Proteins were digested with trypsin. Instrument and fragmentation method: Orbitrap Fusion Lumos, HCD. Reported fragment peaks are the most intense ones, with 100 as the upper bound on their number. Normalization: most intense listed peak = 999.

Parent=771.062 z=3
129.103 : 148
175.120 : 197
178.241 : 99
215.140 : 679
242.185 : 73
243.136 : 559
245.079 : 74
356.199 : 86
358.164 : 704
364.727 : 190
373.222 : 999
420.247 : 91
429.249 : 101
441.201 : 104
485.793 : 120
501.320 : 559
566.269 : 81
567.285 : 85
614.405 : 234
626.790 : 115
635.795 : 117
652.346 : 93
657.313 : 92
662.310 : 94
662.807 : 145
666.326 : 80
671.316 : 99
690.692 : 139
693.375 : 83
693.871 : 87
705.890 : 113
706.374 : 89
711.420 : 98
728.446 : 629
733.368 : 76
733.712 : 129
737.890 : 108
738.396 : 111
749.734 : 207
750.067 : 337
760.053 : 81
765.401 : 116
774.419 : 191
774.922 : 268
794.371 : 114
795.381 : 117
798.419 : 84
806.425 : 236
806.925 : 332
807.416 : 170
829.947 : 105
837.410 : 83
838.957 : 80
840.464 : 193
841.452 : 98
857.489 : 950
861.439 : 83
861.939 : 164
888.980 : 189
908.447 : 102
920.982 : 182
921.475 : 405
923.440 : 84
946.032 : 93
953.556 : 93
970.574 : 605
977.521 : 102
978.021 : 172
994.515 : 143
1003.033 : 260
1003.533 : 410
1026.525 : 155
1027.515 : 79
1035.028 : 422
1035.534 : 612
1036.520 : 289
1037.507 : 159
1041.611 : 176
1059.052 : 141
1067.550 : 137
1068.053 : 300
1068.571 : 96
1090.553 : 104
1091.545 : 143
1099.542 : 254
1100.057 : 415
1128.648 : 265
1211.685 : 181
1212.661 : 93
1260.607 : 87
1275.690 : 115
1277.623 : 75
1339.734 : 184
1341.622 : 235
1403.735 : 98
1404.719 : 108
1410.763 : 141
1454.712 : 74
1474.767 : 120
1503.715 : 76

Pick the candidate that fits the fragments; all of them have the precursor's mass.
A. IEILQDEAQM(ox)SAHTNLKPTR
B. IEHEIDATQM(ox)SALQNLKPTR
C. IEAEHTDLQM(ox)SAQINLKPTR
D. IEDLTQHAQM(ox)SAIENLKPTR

Choose D, IEDLTQHAQM(ox)SAIENLKPTR.

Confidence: 0.99
Interpreted peaks:
175.120	y1
215.140	a2
243.136	b2
245.079	internal-ED
356.199	y3-NH3
358.164	b3
364.727	y6(2+)
373.222	y3
420.247	y7-H2O(2+)
429.249	y7(2+)
485.793	y8(2+)
501.320	y4
614.405	y5
626.790	b11-H2O(2+)
635.795	b11(2+)
662.310	b12-H2O(2+)
662.807	b12-NH3(2+)
671.316	b12(2+)
693.375	y12-H2O(2+)
693.871	y12-NH3(2+)
705.890	y13-CH4SO(2+)
711.420	y6-NH3
728.446	y6
733.368	y19(3+)
737.890	y13(2+)
738.396	y13(2+)+i
749.734	precursor-CH4SO(3+)
750.067	precursor-CH4SO(3+)+i
765.401	precursor-NH3(3+)
774.419	y14-CH4SO(2+)
774.922	y14-CH4SO(2+)+i
806.425	y14(2+)
806.925	y14(2+)+i
837.410	b7
840.464	y7-NH3
857.489	y7
861.439	y15-H2O(2+)
861.939	y15-NH3(2+)
888.980	y16-CH4SO(2+)
908.447	b8
920.982	y16(2+)
953.556	y8-NH3
970.574	y8
977.521	y17(2+)
978.021	y17(2+)+i
1003.033	y18-CH4SO(2+)
1003.533	y18-CH4SO(2+)+i
1026.525	y18-NH3(2+)
1035.028	y18(2+)
1035.534	y18(2+)+i
1036.520	b9
1041.611	y9
1067.550	y19-CH4SO(2+)
1068.053	y19-CH4SO(2+)+i
1090.553	y19-H2O(2+)
1099.542	y19(2+)
1128.648	y10
1211.685	y11-CH4SO
1275.690	y11
1277.623	b12-CH4SO
1341.622	b12
1403.735	y12
1454.712	b13
1474.767	y13